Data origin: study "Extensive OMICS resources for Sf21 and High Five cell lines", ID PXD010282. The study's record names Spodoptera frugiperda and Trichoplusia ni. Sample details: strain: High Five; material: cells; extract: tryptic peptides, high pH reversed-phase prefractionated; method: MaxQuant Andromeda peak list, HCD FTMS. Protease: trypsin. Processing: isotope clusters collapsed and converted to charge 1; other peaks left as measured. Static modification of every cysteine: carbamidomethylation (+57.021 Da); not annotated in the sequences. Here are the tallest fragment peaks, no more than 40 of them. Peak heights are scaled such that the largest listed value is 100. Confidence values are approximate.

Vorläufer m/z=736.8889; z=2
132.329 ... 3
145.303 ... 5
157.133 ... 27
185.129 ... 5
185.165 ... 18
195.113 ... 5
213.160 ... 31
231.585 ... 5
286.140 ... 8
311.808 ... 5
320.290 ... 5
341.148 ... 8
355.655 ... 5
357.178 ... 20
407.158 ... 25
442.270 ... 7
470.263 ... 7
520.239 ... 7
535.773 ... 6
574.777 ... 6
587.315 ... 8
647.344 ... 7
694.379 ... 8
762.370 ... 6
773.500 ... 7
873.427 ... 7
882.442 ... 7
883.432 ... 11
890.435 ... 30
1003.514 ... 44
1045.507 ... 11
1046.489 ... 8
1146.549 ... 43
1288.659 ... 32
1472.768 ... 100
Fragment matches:
parent	1472.768
y8	1003.514
y11	1288.659
y7	890.435
a2	157.133
b4	357.178
IDG internal	286.140
b7-NH3	694.379
y10++	587.315
b5	470.263
a5	442.270
y5	647.344
y6	762.370
b2	185.129
Proposed peptides:
- AIDGLLQDQESRK (near certain)
Chemical formula: C61H105N19O23 | Calculated monoisotopic mass: 1471.7631 Da | Error: +0.1 ppm | Protein: Zinc finger protein ZPR1-like (LOC113507437, A0A7E5WYZ7) | Neutral mass: 1471.763 Da | Residues the ladder does not order: A1-I2, Q9-K13